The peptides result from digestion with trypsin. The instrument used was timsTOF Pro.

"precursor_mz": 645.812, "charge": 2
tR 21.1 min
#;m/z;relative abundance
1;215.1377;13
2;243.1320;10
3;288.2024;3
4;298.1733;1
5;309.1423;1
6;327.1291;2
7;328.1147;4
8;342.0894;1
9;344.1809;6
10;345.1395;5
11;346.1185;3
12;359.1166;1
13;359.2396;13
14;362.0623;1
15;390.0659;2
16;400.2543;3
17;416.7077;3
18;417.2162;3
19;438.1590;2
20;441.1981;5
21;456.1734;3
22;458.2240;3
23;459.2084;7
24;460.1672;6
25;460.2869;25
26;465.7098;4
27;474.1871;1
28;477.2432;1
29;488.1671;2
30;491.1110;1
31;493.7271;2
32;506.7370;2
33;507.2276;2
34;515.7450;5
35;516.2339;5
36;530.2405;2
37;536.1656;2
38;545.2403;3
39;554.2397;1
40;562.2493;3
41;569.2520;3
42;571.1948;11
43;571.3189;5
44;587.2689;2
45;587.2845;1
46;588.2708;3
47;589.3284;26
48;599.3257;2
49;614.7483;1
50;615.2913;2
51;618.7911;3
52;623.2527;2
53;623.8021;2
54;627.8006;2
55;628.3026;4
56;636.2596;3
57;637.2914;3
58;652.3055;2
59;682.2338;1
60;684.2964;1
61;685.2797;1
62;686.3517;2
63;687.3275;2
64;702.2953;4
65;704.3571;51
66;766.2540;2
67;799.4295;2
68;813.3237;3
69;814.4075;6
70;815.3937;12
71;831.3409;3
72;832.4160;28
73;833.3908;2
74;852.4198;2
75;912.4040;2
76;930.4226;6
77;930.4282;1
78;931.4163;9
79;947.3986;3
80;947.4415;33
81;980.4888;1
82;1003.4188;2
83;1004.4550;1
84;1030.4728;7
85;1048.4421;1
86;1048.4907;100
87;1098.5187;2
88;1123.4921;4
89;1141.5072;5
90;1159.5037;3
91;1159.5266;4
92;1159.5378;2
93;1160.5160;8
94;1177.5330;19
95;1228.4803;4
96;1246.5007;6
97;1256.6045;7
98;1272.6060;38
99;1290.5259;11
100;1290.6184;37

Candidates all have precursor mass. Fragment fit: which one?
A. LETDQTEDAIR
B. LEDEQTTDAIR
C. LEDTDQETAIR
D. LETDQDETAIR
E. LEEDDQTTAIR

Option D. Compare the matched b and y ions: 13 for A, 6 for B, 13 for C, 17 for D and 8 for E.

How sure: 99%
Fragment annotation:
y2	288.2024
y3	359.2396
y4	460.2869
y5	589.3284
y6	704.3571
y7	832.4160
y7(2+)	416.7077
y8	947.4415
y9	1048.4907
y10	1177.5330
b2	243.1320
b3	344.1809
b4	459.2084
b5	587.2689
b6	702.2953
b7	831.3409
b9	1003.4188
y5-18	571.3189
y6-18	686.3517
y6-17	687.3275
y7-18	814.4075
y7-17	815.3937
y8-17	930.4226
y8-17(2+)	465.7098
y9-18	1030.4728
y9-18(2+)	515.7450
y9-17(2+)	516.2339
y10-18	1159.5266
b4-18	441.1981
b5-18	569.2520
b7-18	813.3237
a2	215.1377
precursor	1290.6184
int(TDQ-18)	327.1291
int(TDQ)	345.1395
int(DQD)	359.1166
int(TDQD)	460.1672